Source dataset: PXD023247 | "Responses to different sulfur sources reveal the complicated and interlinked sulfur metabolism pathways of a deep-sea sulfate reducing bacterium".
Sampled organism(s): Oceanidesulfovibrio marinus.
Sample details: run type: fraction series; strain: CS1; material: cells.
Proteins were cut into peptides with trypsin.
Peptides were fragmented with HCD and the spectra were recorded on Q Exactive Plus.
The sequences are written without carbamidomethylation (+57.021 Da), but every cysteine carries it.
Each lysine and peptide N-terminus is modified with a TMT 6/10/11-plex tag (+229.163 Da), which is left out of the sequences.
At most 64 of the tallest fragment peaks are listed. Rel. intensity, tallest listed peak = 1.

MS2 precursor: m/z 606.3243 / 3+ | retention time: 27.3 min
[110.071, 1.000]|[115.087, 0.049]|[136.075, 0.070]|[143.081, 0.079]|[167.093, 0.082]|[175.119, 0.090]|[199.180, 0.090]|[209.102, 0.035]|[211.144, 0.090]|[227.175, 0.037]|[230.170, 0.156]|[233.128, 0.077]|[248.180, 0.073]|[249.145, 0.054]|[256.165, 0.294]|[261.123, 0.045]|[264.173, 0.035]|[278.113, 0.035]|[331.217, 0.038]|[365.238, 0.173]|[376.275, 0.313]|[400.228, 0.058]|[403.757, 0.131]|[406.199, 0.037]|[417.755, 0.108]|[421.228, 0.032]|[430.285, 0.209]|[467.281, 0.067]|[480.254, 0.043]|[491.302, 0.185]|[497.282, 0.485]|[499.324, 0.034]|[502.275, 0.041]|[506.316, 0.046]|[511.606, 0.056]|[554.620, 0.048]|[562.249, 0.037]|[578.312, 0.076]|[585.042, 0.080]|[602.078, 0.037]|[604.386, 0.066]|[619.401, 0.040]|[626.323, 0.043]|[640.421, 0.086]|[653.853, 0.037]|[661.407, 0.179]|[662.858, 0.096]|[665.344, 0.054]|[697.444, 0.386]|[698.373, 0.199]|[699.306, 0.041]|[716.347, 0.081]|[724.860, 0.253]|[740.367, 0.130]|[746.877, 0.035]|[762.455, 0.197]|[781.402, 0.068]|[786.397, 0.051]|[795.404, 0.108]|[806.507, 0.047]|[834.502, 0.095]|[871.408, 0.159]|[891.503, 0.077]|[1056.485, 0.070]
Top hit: AALIYGQMNEPPGAR
How sure: 99%
Modifications: only the fixed ones; Formula: C77[13C]4H130N21[15N]O23S; Precursor error: +0.3 ppm; Share of listed intensity explained: 19%; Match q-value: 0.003; Measured neutral mass: 1815.951 Da; Residues the ladder does not order: A1-Y5, G6-Q7, P12-A14
Fragment annotation: [(136.075, "immonium Y"), (175.119, "y1"), (230.170, "cleaved tag"), (249.145, "y5++"), (400.228, "y4"), (480.254, "y5-NH3"), (497.282, "y5"), (626.323, "y6"), (740.367, "y7"), (871.408, "y8"), (1056.485, "y10")]
Likely co-fragmented peptide: TVPLGHPYTEAHETGLDK, 4+, precursor 606.58. Ions: y1 376.275, b2 430.285, y2 491.302, y3 604.386, b4 640.421, y4 661.407, b5 697.444, y5 762.455, b6 834.502, y6 891.503